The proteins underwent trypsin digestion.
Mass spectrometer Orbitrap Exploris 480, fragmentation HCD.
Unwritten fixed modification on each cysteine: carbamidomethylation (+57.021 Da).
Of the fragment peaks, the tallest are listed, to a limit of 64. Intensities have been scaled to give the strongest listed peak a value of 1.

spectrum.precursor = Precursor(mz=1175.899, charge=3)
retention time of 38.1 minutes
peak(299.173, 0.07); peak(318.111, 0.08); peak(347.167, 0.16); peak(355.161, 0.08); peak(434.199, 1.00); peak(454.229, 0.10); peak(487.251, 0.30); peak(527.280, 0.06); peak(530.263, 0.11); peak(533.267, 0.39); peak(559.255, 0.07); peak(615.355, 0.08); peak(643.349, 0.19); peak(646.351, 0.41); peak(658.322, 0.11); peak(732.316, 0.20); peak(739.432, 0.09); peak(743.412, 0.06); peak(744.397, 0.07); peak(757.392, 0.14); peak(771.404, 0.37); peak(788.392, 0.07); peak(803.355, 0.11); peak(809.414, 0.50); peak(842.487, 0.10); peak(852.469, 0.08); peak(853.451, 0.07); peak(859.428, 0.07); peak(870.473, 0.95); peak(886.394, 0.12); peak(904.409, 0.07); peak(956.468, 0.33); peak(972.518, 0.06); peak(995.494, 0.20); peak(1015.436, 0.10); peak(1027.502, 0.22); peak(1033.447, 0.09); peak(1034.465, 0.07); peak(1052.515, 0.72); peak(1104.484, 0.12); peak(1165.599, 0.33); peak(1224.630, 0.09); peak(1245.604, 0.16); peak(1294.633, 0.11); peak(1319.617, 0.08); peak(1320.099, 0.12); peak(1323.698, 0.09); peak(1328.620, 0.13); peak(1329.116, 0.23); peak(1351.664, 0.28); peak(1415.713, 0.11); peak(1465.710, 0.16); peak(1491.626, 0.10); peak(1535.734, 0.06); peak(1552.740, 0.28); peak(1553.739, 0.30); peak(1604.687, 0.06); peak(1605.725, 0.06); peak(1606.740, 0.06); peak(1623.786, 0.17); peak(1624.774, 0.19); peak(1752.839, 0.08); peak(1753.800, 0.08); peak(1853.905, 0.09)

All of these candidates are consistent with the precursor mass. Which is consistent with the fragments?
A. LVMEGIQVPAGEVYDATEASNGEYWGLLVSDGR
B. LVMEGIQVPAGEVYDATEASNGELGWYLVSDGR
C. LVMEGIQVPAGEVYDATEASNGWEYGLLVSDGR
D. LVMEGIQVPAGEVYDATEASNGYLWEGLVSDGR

Candidate B: LVMEGIQVPAGEVYDATEASNGELGWYLVSDGR. Matched b and y ions: 18 for A, 20 for B, 17 for C and 17 for D.

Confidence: confident
Peak labels: 299.17 is int. GIQ, 318.11 is int. MEG, 347.17 is y3, 355.16 is int. PAGE, 434.20 is y4, 454.23 is int. PAGEV, 530.26 is b5, 533.27 is y5, 615.36 is a6, 643.35 is b6, 646.35 is y6, 743.41 is a7, 771.40 is b7, 809.41 is y7, 852.47 is b8-H2O, 853.45 is b8-NH3, 870.47 is b8, 995.49 is y8, 1052.52 is y9, 1165.60 is y10, 1224.63 is b12, 1294.63 is y11, 1319.62 is y25-H2O²⁺, 1320.10 is y25-NH3²⁺, 1323.70 is b13, 1328.62 is y25²⁺, 1329.12 is y25²⁺+i, 1351.66 is y12, 1465.71 is y13, 1552.74 is y14, 1553.74 is y14+i, 1606.74 is y15-NH3, 1623.79 is y15